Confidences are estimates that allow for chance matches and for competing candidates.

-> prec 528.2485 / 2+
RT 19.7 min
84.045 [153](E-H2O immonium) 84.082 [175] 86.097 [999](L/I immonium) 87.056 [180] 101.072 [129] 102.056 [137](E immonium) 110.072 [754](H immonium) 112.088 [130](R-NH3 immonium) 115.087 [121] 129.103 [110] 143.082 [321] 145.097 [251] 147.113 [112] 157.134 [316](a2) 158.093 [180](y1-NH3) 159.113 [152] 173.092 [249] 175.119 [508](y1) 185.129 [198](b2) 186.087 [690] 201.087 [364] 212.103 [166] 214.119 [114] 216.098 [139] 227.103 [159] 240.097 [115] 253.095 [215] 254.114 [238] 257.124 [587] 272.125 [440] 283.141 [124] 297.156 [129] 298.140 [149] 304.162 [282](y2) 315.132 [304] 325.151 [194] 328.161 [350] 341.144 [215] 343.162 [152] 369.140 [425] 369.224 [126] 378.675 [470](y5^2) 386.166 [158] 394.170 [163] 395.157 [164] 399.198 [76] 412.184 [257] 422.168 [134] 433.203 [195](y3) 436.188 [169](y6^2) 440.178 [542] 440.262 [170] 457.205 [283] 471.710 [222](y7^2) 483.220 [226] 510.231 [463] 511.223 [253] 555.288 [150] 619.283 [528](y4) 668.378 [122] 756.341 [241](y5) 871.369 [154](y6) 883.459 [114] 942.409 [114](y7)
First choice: LADHWEER
Posterior probability: 99%
Elemental formula: C46H66N14O15
Calculated mass: 1054.4832 Da
Error: -0.7 ppm
Intensity explained: 35%
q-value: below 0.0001
Protein: tRNA (cytidine/uridine-2'-O-)-methyltransferase TrmJ (trmJ, A1B8C1)
Likely co-fragmented peptide: TASQLDAPPR (2+), giving 173.092 (b2); 369.224 (y3); 440.262 (y4); 555.288 (y5); 883.459 (y8)

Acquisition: Organism: Paracoccus denitrificans PD1222. Conditions of this sample: strain: PD1222; material: cells; time: mid-exponential phase; extract: SDS lysate, tryptic peptides (SP3). Digest: trypsin. Run on Q Exactive.